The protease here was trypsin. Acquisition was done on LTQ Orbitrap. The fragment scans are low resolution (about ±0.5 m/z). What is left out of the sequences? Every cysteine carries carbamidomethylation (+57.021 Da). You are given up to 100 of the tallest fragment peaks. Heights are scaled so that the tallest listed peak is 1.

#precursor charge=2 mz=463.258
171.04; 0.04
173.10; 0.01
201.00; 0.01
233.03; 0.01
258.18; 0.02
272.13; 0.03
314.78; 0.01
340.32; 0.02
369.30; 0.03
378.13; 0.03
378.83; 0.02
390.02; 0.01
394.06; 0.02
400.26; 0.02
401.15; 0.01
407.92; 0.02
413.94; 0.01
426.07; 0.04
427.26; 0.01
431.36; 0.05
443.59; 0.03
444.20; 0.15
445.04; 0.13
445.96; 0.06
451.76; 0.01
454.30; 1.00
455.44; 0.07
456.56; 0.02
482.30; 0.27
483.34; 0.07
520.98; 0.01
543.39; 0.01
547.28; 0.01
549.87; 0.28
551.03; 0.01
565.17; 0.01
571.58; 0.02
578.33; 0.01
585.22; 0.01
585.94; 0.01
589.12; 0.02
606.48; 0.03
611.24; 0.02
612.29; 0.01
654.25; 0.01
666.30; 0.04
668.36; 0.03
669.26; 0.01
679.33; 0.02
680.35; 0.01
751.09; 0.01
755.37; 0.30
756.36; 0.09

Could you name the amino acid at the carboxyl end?
It is arginine (R).

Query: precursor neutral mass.
924.501 Da. Working: subtract the proton mass 1.00728 from the m/z, then multiply by 2.

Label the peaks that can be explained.
171.04 [b(2)+] | 272.13 [y(2)+] | 369.30 [y(7)-H2O++] | 378.13 [y(7)++] | 426.07 [b(5)-H2O+] | 427.26 [b(5)-H2O+ iso1] | 444.20 [b(5)+] | 454.30 [parent-H2O++] | 482.30 [y(4)+] | 483.34 [y(4)+ iso1] | 611.24 [y(5)+] | 612.29 [y(5)+ iso1] | 668.36 [y(6)+] | 669.26 [y(6)+ iso1] | 755.37 [y(7)+] | 756.36 [y(7)+ iso1]

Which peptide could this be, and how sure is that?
{"VASGEPLPR": "99%"}

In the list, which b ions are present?
b2 and b5.

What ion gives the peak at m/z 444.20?
mz=444.20; ion=b(5)+; description=the first 5 residues (VASGE), charge 1+

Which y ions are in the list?
y2, y4, y5, y6 and y7.

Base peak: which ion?
That peak, m/z 454.30, is parent-H2O++: the whole peptide after loss of water.